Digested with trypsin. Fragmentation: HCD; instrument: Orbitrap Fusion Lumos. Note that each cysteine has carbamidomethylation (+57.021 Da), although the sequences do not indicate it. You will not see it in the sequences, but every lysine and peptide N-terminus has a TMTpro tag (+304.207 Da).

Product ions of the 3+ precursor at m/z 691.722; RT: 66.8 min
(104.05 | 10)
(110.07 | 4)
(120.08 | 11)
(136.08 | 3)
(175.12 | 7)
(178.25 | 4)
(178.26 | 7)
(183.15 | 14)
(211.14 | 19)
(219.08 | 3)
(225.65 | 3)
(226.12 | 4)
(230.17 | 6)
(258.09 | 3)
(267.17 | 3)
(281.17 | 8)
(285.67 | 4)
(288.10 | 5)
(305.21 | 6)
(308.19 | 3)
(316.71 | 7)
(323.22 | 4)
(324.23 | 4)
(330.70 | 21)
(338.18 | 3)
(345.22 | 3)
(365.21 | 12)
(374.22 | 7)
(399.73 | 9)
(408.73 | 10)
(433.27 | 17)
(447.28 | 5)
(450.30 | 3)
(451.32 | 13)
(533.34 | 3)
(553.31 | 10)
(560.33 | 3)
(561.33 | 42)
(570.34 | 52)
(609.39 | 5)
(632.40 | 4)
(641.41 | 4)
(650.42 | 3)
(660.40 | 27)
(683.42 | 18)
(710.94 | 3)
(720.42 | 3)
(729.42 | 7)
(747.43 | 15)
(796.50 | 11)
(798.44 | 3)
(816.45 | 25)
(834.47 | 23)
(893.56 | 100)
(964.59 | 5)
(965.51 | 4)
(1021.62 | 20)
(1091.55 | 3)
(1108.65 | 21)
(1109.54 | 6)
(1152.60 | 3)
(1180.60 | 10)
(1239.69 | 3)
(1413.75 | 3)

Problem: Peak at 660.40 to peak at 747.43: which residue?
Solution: Gap 87.03: serine (S), residue mass 87.03.

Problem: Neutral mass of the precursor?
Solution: 2072.144 Da = 3 × (m/z − 1.00728).

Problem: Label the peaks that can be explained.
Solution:
104.05: M immonium
175.12: y1+
183.15: int PL-CO
211.14: int PL
219.08: int SM
226.12: int PQ
285.67: y5++
305.21: tag ion
324.23: int PLL
345.22: y3+
433.27: b1+
447.28: y8++
533.34: a2+
553.31: y5-NH3+
561.33: b2+
570.34: y5+
632.40: a3+
660.40: b3+
683.42: y6+
729.42: b4-H2O+
747.43: b4+
796.50: y7+
816.45: b5-H2O+
834.47: b5+
893.56: y8+
964.59: y9+
965.51: b6+
1021.62: y10+
1091.55: b8-H2O+
1108.65: y11+
1152.60: a9+
1180.60: b9+
1239.69: y12+
1413.75: y14+

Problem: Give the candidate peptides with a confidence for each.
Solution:
* QQVSSMSGAPLLPQGLR	secure

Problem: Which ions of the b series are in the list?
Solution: b1, b2, b3, b4, b5, b6 and b9.

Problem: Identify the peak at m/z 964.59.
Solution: For m/z 964.59, the assignment is y9+: the last 9 residues (APLLPQGLR), charge 1+.